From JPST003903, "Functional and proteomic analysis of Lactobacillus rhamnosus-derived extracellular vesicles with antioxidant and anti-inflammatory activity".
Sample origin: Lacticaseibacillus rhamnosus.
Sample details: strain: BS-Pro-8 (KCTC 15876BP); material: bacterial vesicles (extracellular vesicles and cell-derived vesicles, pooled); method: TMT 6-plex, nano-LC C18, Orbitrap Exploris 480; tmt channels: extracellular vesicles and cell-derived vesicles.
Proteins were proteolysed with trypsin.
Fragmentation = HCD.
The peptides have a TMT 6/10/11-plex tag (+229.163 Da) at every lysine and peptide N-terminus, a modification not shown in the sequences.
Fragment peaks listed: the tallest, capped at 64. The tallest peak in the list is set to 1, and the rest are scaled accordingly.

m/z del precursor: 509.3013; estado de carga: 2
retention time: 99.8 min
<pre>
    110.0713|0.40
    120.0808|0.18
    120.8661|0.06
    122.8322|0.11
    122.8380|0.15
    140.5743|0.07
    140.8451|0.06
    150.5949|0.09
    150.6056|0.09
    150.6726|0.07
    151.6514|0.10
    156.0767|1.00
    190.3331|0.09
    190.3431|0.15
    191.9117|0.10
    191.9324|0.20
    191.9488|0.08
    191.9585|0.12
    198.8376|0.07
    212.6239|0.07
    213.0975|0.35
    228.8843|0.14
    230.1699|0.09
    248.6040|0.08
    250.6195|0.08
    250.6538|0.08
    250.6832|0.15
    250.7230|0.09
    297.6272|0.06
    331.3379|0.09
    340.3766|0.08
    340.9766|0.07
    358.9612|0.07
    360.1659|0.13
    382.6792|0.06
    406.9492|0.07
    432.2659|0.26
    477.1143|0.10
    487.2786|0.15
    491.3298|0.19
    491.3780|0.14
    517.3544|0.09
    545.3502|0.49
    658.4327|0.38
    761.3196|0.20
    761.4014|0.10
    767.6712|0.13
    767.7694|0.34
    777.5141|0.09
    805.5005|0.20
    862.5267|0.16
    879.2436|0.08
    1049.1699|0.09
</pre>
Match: TTLIFGH (highly likely)
PTMs: only the fixed ones
Precursor error: +2.2 ppm
Explained intensity: 46%
Bond coverage: 5 of 6
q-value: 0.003
Neutral mass: 1016.588 Da
Specificity: one end was not made by the enzyme
Fragment annotation: 156.0767 y(1); 213.0975 y(2); 360.1659 y(3); 432.2659 b(2); 545.3502 b(3); 658.4327 b(4); 805.5005 b(5); 862.5267 b(6); 517.3544 a(3); 110.0713 H immonium; 120.0808 F immonium; 230.1699 intact tag